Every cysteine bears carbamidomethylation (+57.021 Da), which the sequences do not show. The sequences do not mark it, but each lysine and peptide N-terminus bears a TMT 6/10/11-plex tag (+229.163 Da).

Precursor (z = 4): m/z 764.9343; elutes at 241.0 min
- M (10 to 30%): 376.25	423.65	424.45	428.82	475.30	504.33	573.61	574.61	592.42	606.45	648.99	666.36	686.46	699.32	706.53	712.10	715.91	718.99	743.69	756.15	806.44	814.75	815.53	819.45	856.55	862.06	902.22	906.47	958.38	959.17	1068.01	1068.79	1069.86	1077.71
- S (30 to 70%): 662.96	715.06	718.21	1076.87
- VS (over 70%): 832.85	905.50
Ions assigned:
y1	376.25
y2	504.33
y6	856.55
y6^2+	428.82
y11^2+	686.46
y12^2+	715.06
y19^2+	1076.87
b6	806.44
b7	905.50
b7 M+1	906.47
Peptide candidates:
* SYAVVGVPPDIMGIGPAYAIPAALQK (90%)
PTMs: only the fixed ones
Theoretical neutral mass: 3055.7186 Da
Backbone bonds with an ion: 7 of 25

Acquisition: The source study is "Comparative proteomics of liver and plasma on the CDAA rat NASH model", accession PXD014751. Sample species: Rattus norvegicus. Recorded for this sample: strain: Han Wistar (RjHan:WI); time: 12 weeks on diet; diet: CDAA and CSAA animals mixed in one TMT plex. Cleaved with trypsin. MS2 spectra: CID, acquired on Orbitrap Fusion Lumos. The fragment scans are low resolution (about ±0.5 m/z).